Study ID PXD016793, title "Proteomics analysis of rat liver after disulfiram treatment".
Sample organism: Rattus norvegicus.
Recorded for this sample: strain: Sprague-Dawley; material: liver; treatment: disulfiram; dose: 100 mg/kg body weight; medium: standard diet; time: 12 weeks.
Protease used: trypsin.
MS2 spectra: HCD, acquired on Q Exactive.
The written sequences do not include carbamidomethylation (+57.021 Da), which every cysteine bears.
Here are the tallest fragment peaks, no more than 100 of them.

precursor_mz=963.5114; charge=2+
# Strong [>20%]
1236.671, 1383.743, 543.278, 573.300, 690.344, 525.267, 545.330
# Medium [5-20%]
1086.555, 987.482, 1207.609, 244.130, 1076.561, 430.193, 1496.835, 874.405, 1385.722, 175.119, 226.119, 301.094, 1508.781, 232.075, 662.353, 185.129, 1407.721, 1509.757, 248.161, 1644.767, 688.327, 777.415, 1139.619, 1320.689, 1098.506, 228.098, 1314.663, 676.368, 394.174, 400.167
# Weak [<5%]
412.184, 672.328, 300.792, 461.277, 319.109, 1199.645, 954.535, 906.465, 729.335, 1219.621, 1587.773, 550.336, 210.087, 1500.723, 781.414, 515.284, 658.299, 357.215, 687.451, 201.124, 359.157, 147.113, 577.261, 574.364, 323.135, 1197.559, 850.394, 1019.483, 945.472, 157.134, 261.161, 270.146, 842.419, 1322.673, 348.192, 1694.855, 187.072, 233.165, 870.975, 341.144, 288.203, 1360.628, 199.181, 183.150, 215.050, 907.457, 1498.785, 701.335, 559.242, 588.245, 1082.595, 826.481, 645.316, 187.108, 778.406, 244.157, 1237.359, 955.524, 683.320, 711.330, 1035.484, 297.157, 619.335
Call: ADDKLFPGQQYLYVLR (99%)
Modified residues: none
Precursor error: +1.8 ppm
Share of listed intensity explained: 45%
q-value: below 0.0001
Protein: Ceruloplasmin (Cp, P13635)
Position in protein: 145-160
Species: Rattus norvegicus
Observed mass: 1925.008 Da
Order taken from the database: A1-D2, D3-K4, Y11-L12, Y13-V14
Assignments: y1 175.119 | b2 187.072 | int LF-CO 233.165 | int DK 244.130 | int LF 261.161 | y2 288.203 | int DKL 357.215 | int DDK 359.157 | b4-H2O 412.184 | b4 430.193 | a5 515.284 | b5-H2O 525.267 | b5 543.278 | y4 550.336 | a6 662.353 | b6-H2O 672.328 | b6 690.344 | y6 826.481 | y7 954.535 | y8 1082.595 | y9 1139.619 | y10 1236.671 | y11 1383.743 | y12 1496.835
Probable second peptide in the scan: IAVGSDADIVIWDPEATR (2+), giving b2 185.129 | y5 573.300 | y6 688.327 | y7 874.405 | y9 1086.555 | y10 1199.645 | y11 1314.663 | y13 1500.723 | y14 1587.773